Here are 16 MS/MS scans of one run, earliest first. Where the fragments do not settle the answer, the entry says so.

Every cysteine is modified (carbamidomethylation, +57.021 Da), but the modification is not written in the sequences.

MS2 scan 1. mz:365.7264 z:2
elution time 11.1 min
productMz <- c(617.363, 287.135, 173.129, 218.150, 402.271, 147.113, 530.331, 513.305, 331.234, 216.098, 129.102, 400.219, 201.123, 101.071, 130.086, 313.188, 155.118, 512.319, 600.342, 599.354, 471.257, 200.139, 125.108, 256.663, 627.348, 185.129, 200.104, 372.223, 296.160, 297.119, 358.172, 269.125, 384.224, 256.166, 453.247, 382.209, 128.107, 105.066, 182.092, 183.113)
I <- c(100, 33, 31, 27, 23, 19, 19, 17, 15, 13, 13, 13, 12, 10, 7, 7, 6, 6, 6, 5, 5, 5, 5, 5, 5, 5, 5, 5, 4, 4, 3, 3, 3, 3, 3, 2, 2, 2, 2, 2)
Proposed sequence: LSQALAK
Estimated confidence: very high
Other candidates: -
Calculated monoisotopic mass: 729.4385 Da
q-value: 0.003
Organism: Saccharomyces cerevisiae
Peaks accounted for: imm Q at 101.071, y1-H2O at 129.102, y1-NH3 at 130.086, y1 at 147.113, a2 at 173.129, b2-H2O at 183.113, int. AL at 185.129, int. QA at 200.104, y2-H2O at 200.139, b2 at 201.123, int. SQ at 216.098, y2 at 218.150, int. ALA at 256.166, int. SQA-H2O at 269.125, int. SQA at 287.135, int. QAL at 313.188, y3 at 331.234, a4 at 372.223, b4-H2O at 382.209, int. QALA at 384.224, b4 at 400.219, y4 at 402.271, b5 at 513.305, y5 at 530.331, y6-H2O at 599.354, y6 at 617.363

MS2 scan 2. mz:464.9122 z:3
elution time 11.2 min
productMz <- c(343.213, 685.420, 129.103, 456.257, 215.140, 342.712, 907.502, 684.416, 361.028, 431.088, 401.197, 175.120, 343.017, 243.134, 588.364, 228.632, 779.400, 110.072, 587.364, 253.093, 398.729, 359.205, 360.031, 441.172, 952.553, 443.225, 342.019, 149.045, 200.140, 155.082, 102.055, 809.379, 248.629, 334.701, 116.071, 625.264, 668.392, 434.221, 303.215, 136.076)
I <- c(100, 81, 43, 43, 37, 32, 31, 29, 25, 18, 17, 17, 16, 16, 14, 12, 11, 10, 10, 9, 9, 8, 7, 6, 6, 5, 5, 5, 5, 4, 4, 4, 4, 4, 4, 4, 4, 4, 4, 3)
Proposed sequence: STHDPSLAKPPSR
Estimated confidence: very high
Other candidates: -
Calculated monoisotopic mass: 1391.7157 Da
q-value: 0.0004
Organism: Saccharomyces cerevisiae
Peaks accounted for: imm H at 110.072, y1 at 175.120, y4++ at 228.632, y3 at 359.205, b4 at 441.172, y4 at 456.257, b6 at 625.264, b8 at 809.379, y9 at 952.553

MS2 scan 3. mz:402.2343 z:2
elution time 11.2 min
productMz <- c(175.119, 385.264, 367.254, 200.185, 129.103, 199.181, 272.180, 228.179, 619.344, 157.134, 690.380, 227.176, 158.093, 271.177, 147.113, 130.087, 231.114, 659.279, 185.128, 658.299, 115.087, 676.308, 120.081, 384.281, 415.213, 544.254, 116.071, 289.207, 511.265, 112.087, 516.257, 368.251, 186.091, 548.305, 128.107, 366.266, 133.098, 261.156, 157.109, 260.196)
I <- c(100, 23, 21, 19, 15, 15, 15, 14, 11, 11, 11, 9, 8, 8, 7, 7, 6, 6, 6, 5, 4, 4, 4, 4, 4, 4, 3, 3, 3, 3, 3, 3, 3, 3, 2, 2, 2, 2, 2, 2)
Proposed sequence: LAANSSLK
Estimated confidence: very high
Other candidates: -
Calculated monoisotopic mass: 802.4549 Da
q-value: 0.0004
Organism: Saccharomyces cerevisiae
Peaks accounted for: y1-H2O at 129.103, y1-NH3 at 130.087, y1 at 147.113, a2 at 157.134, b2 at 185.128, y2 at 260.196, y5 at 548.305, y6 at 619.344, y7 at 690.380

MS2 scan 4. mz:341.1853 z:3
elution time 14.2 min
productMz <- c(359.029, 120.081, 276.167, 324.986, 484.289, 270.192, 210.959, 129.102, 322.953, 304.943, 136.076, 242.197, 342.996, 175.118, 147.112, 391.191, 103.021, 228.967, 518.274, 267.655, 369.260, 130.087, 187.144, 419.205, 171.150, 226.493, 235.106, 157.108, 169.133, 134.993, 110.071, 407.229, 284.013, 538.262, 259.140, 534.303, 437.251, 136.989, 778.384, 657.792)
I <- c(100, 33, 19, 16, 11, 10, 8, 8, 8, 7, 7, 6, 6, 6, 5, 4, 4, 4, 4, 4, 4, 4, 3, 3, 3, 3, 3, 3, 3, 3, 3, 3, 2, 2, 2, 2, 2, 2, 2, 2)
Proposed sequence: RIVDFDTR
Estimated confidence: very high
Other candidates: -
Calculated monoisotopic mass: 1020.5352 Da
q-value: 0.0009
Organism: Saccharomyces cerevisiae
Peaks accounted for: imm F at 120.081, y1-H2O at 157.108, y1 at 175.118, a2 at 242.197, y2-NH3 at 259.140, b2 at 270.192, y2 at 276.167, b3 at 369.260, y3 at 391.191, b4 at 484.289, y4 at 538.262

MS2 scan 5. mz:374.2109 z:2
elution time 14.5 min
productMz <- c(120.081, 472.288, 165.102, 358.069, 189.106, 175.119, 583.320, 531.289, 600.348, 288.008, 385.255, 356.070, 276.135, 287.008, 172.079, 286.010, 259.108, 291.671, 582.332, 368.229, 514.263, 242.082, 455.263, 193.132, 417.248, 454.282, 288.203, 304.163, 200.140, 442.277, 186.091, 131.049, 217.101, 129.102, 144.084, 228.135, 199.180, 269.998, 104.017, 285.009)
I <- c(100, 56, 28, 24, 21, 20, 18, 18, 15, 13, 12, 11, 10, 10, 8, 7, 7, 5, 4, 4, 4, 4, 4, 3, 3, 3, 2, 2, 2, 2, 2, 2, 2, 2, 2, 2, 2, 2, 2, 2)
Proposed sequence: AFGSIPR
Estimated confidence: low
Other candidates: -
Peaks accounted for: imm F at 120.081, y1 at 175.119, y4-NH3++ at 228.135, b3 at 276.135, y3-NH3 at 368.229, y3 at 385.255, y4-H2O at 454.282, y4-NH3 at 455.263, y4 at 472.288

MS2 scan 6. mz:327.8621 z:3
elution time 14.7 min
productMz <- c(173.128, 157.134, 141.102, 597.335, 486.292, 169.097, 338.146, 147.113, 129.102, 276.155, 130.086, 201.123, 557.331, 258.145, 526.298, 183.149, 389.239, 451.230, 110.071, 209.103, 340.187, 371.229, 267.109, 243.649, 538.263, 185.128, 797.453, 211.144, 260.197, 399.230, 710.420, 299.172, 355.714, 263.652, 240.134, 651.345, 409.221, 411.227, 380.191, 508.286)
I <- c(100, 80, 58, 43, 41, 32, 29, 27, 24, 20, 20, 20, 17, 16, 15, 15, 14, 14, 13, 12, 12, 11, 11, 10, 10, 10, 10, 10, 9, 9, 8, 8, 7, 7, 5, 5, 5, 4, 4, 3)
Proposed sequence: ALSLAHELK
Estimated confidence: very high
Other candidates: -
Calculated monoisotopic mass: 980.5655 Da
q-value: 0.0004
Organism: Saccharomyces cerevisiae
Peaks accounted for: imm H at 110.071, y1-H2O at 129.102, y1-NH3 at 130.086, y1 at 147.113, a2 at 157.134, b2 at 185.128, y2 at 260.197, y4++ at 263.652, y5++ at 299.172, int. AHE at 338.146, y6++ at 355.714, y3-H2O at 371.229, int. HEL at 380.191, y3 at 389.239, y7++ at 399.230, int. SLAH at 409.221, int. LAHE at 451.230, y4-H2O at 508.286, y4 at 526.298, y5 at 597.335, y6 at 710.420, y7 at 797.453

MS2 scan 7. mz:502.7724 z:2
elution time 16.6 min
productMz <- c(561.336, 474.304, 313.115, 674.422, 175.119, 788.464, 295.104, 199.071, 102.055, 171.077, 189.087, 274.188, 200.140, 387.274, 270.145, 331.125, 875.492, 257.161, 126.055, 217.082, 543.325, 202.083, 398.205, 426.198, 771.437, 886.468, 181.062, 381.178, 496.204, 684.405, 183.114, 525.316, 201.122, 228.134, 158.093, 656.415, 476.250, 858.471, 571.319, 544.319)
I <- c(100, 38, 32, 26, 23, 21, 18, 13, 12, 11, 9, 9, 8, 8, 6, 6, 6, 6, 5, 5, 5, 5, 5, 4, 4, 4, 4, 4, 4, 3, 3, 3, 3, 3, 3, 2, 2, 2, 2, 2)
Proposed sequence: ESNLSSLVR
Estimated confidence: very high
Other candidates: -
Calculated monoisotopic mass: 1003.5298 Da
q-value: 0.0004
Organism: Saccharomyces cerevisiae
Peaks accounted for: a1 at 102.055, y1-NH3 at 158.093, y1 at 175.119, int. LS-H2O at 183.114, a2 at 189.087, b2-H2O at 199.071, int. NL-CO at 200.140, int. LS at 201.122, int. SN at 202.083, b2 at 217.082, int. NL at 228.134, y2-NH3 at 257.161, y2 at 274.188, b3-H2O at 313.115, b3 at 331.125, y3 at 387.274, b4-H2O at 426.198, y4 at 474.304, y5-H2O at 543.325, y5 at 561.336, y6-H2O at 656.415, y6 at 674.422, y7-NH3 at 771.437, y7 at 788.464, y8-NH3 at 858.471, y8 at 875.492

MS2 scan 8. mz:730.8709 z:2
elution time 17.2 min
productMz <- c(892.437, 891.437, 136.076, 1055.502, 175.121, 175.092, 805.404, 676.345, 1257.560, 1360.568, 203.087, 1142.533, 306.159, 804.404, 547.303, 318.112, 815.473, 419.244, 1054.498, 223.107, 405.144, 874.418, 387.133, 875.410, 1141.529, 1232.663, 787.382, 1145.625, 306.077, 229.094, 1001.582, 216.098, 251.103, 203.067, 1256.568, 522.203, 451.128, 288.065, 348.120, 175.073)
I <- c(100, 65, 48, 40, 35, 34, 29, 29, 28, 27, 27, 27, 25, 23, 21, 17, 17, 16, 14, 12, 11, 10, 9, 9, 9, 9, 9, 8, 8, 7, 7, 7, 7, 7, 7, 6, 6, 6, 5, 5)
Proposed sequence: NNSGSSVSLQQLAR
Estimated confidence: high
Other candidates: -
Calculated monoisotopic mass: 1459.7379 Da
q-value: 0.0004
Organism: Saccharomyces cerevisiae
Peaks accounted for: y1 at 175.121, b2 at 229.094, y7 at 815.473, y9 at 1001.582, y11 at 1145.625, y12 at 1232.663

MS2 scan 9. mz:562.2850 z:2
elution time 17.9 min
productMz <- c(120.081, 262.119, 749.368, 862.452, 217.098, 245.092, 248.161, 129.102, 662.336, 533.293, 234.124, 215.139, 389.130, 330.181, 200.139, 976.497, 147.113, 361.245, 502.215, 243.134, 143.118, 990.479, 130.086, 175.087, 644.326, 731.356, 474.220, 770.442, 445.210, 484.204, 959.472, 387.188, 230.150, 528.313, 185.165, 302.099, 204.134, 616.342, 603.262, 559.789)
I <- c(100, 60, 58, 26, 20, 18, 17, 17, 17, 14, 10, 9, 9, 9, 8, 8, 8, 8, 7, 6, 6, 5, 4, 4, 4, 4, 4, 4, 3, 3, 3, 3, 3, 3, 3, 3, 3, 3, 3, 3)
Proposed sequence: FNISEGDITK
Estimated confidence: very high
Other candidates: -
Calculated monoisotopic mass: 1122.5557 Da
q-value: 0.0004
Organism: Saccharomyces cerevisiae
Peaks accounted for: imm F at 120.081, y1-H2O at 129.102, y1-NH3 at 130.086, y1 at 147.113, int. IT at 215.139, y2-H2O at 230.150, a2 at 234.124, b2-NH3 at 245.092, y2 at 248.161, b2 at 262.119, int. EGD at 302.099, y3 at 361.245, int. ISEG at 387.188, int. SEGD at 389.130, b4-NH3 at 445.210, y5 at 533.293, y6-H2O at 644.326, y6 at 662.336, y7-H2O at 731.356, y7 at 749.368, y8 at 862.452, y9-NH3 at 959.472, y9 at 976.497

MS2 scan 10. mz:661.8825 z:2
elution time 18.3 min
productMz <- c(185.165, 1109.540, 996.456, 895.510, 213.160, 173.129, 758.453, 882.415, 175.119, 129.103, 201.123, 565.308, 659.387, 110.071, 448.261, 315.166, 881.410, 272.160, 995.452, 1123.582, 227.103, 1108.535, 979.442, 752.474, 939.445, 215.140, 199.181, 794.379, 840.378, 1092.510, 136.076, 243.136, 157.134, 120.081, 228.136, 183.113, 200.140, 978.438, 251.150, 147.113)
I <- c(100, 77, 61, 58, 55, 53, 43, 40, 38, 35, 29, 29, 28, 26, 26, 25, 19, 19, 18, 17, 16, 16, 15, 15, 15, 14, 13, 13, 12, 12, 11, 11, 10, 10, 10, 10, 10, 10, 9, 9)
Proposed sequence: SLNIHVNGTLVR
Estimated confidence: very high
Other candidates: -
Calculated monoisotopic mass: 1321.7466 Da
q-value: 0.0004
Organism: Saccharomyces cerevisiae
Peaks accounted for: imm H at 110.071, a2 at 173.129, y1 at 175.119, b2-H2O at 183.113, b2 at 201.123, int. GTL at 272.160, b3 at 315.166, y8++ at 448.261, b5 at 565.308, y6 at 659.387, y7 at 758.453, y8 at 895.510

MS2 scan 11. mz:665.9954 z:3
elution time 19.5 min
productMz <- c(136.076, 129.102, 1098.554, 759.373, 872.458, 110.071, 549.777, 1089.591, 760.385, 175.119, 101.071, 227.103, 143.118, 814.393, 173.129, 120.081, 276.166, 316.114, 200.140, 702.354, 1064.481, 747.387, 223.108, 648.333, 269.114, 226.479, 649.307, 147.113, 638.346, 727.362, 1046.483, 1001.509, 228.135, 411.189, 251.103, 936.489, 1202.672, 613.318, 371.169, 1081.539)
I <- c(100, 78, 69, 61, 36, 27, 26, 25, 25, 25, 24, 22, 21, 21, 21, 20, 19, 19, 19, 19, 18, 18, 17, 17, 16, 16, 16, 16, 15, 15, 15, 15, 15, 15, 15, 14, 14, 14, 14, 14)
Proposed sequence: EGEIVGQNAPEIGNENIGR
Estimated confidence: high
Other candidates: -
Calculated monoisotopic mass: 1994.9657 Da
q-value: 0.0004
Organism: Saccharomyces cerevisiae
Peaks accounted for: imm Q at 101.071, y1 at 175.119, b3 at 316.114, int. GQNA at 371.169, b4-H2O at 411.189, y10++ at 549.777, y6 at 702.354, y7 at 759.373, y8 at 872.458, y9 at 1001.509, y10 at 1098.554

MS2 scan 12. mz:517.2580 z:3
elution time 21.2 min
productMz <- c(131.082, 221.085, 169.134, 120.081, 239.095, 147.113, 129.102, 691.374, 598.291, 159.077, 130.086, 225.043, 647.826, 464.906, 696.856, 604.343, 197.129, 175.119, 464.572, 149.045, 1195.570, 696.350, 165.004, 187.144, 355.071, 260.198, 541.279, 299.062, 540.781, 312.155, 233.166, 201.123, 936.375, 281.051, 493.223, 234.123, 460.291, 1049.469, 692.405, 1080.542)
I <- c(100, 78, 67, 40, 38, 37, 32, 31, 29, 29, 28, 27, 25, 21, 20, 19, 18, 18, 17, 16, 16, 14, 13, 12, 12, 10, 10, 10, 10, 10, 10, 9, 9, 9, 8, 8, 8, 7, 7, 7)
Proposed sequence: SAPVDSWDREFLK
Estimated confidence: very high
Other candidates: -
Calculated monoisotopic mass: 1548.7573 Da
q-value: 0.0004
Organism: Saccharomyces cerevisiae
Peaks accounted for: imm F at 120.081, y1-H2O at 129.102, y1-NH3 at 130.086, a2 at 131.082, y1 at 147.113, b2 at 159.077, y2 at 260.198, int. PVD at 312.155, y11+++ at 464.572, y11+++ iso1 at 464.906, y8++ at 540.781, y8++ iso1 at 541.279, y9++ at 598.291, y10++ at 647.826, y5 at 692.405, y11++ at 696.350, y11++ iso1 at 696.856, y8 at 1080.542, y9 at 1195.570

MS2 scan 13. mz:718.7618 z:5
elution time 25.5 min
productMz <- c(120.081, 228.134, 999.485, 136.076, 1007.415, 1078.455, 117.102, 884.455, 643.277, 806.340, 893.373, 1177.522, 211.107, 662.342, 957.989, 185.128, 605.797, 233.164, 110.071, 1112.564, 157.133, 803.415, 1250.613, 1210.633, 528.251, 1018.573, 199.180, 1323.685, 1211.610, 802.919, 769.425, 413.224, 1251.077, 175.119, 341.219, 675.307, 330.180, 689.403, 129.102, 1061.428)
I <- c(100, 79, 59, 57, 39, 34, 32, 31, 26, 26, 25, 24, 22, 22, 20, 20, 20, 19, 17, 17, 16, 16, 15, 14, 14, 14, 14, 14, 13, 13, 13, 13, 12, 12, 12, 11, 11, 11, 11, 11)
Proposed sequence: VQIFSLTSTIPNKVHELNDYIVANSYDDTHR
Estimated confidence: high
Other candidates: -
Calculated monoisotopic mass: 3588.7849 Da
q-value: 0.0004
Organism: Saccharomyces cerevisiae
Peaks accounted for: imm H at 110.071, imm F at 120.081, imm Y at 136.076, y1 at 175.119, b2-NH3 at 211.107, b2 at 228.134, b3 at 341.219, y3 at 413.224, y4 at 528.251, y5 at 643.277, y6 at 806.340, y7 at 893.373, y8 at 1007.415, y9-NH3 at 1061.428, y9 at 1078.455, y10 at 1177.522

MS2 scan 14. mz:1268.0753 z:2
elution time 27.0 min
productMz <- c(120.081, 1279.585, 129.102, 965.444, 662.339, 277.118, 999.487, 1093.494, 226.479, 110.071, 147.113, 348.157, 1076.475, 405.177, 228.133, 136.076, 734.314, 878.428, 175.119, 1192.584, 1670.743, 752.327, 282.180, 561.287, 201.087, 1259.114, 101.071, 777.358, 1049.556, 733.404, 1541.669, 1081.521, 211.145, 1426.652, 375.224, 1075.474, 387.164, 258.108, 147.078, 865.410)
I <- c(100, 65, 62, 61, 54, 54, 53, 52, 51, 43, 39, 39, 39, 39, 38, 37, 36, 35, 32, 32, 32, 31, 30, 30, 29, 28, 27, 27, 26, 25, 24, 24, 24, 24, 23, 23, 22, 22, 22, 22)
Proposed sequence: EAFEQFLEDFSVQSTDTGEVEK
Estimated confidence: very high
Other candidates: -
Calculated monoisotopic mass: 2534.1337 Da
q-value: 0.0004
Organism: Saccharomyces cerevisiae
Peaks accounted for: imm Q at 101.071, imm F at 120.081, y1-H2O at 129.102, y1 at 147.113, b2 at 201.087, int. VQ at 228.133, int. EQ at 258.108, int. FE at 277.118, b3 at 348.157, y3 at 375.224, int. FEQ-H2O at 387.164, int. FEQ at 405.177, y5 at 561.287, y6 at 662.339, b6-H2O at 734.314, b6 at 752.327, y7 at 777.358, b7 at 865.410, y9 at 965.444, y10-H2O at 1075.474, y10-NH3 at 1076.475, y10 at 1093.494, y11 at 1192.584, y12 at 1279.585, y13 at 1426.652, y14 at 1541.669, y15 at 1670.743

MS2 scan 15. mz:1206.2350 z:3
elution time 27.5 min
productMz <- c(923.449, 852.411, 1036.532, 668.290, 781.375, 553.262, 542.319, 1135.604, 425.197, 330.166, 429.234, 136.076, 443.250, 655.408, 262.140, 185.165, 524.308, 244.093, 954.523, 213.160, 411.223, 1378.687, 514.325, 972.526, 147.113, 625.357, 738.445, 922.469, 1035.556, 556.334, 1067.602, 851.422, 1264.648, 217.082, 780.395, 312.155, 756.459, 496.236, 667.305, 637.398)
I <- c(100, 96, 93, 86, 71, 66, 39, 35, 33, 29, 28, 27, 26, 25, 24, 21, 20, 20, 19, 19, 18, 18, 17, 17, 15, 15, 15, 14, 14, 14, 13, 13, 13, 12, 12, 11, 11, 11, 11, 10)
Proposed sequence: VLSELLTDTLENDGEM(+15.99)YGNENEVLAALNGAYDK
Estimated confidence: very high
Other candidates: -
Calculated monoisotopic mass: 3615.6774 Da
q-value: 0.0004
Organism: Saccharomyces cerevisiae
Peaks accounted for: imm Y at 136.076, y1 at 147.113, a2 at 185.165, b2 at 213.160, int. SE at 217.082, int. EN at 244.093, y2 at 262.140, int. LSE-H2O at 312.155, int. LSE at 330.166, b4-H2O at 411.223, y3 at 425.197, b4 at 429.234, int. LSEL at 443.250, y4 at 496.236, a5 at 514.325, b5-H2O at 524.308, b5 at 542.319, y5 at 553.262, b6-H2O at 637.398, b6 at 655.408, y6 at 667.305, b7-H2O at 738.445, b7 at 756.459, y7 at 780.395, y8 at 851.422, y9 at 922.469, b9-H2O at 954.523, b9 at 972.526, y10 at 1035.556, b10-H2O at 1067.602

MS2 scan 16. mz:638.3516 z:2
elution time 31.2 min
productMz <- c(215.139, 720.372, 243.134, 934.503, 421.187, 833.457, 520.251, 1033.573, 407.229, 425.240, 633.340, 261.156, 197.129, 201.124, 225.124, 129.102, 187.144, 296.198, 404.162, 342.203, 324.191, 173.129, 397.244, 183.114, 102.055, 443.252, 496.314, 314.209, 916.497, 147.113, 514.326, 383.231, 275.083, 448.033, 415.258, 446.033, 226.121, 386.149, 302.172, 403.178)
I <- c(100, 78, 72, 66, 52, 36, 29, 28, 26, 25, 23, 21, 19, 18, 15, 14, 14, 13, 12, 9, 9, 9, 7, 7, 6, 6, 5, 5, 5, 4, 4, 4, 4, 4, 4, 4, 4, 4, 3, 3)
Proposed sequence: ELVTLSLVCNK
Estimated confidence: very high
Other candidates: -
Calculated monoisotopic mass: 1274.6904 Da
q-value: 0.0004
Organism: Saccharomyces cerevisiae
Peaks accounted for: a1 at 102.055, y1-H2O at 129.102, y1 at 147.113, int. VT-CO at 173.129, int. VT-H2O at 183.114, int. VT at 201.124, a2 at 215.139, b2-H2O at 225.124, b2 at 243.134, y2 at 261.156, int. CN at 275.083, int. TLS at 302.172, a3 at 314.209, b3-H2O at 324.191, b3 at 342.203, y3-H2O at 403.178, y3-NH3 at 404.162, a4 at 415.258, y3 at 421.187, b4-H2O at 425.240, b4 at 443.252, y4 at 520.251, y5 at 633.340, y6 at 720.372, y7 at 833.457, y8-H2O at 916.497, y8 at 934.503, y9 at 1033.573

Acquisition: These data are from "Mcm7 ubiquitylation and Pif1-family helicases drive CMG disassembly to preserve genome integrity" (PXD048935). Biological source: Saccharomyces cerevisiae. The study asks which proteins partner with the F-box protein Dia2 of the SCF-Dia2 ubiquitin ligase in budding yeast, and which partners depend on the Dia2 TPR domain. Protein A-tagged Dia2 or Dia2∆TPR was immunoprecipitated from S-phase cell extracts. Controls were TAP tag alone and TAP-tagged Sld5 of the CMG helicase. Experimental condition: strain: W303 background; material: cell extract immunoprecipitate; time: mid S-phase; extract: IgG immunoprecipitation, gel lane cut into 40 slices. The sample was digested using trypsin. Instrument for these spectra: Orbitrap Exploris 480.